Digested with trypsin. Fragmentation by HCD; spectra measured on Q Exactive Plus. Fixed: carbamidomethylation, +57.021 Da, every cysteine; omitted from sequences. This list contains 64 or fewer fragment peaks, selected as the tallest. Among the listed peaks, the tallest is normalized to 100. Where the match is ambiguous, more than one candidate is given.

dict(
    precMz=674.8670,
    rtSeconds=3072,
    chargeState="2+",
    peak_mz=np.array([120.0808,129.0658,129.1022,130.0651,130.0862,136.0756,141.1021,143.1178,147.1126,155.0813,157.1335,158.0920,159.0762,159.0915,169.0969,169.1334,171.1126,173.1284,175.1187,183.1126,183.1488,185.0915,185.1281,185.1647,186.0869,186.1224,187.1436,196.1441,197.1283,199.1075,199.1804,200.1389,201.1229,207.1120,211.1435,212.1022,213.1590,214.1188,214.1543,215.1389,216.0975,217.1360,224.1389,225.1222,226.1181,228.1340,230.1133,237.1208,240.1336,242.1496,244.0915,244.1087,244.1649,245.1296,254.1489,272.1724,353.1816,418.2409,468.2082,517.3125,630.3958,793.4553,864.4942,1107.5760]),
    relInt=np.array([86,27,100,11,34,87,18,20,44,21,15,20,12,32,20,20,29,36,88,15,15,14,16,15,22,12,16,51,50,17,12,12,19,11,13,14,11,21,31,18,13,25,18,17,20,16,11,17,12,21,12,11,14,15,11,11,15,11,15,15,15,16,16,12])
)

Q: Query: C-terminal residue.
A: That is arginine (R).

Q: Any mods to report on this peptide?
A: No modification to report.

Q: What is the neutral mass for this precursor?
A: Take the m/z, subtract 1.00728, multiply what remains by 2, and you get 1347.719 Da.

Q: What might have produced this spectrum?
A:
1. QIQDAYIVAATR (prob. 99%)

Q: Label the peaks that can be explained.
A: 175.1187 -> y1+, 418.2409 -> y4+, 517.3125 -> y5+, 630.3958 -> y6+, 793.4553 -> y7+, 864.4942 -> y8+, 1107.5760 -> y10+, 242.1496 -> b2+, 158.0920 -> y1-NH3+, 224.1389 -> b2-H2O+, 225.1222 -> b2-NH3+, 353.1816 -> b3-NH3+, 468.2082 -> b4-NH3+, 214.1543 -> a2+, 136.0756 -> imm. Y

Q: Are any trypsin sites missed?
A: None.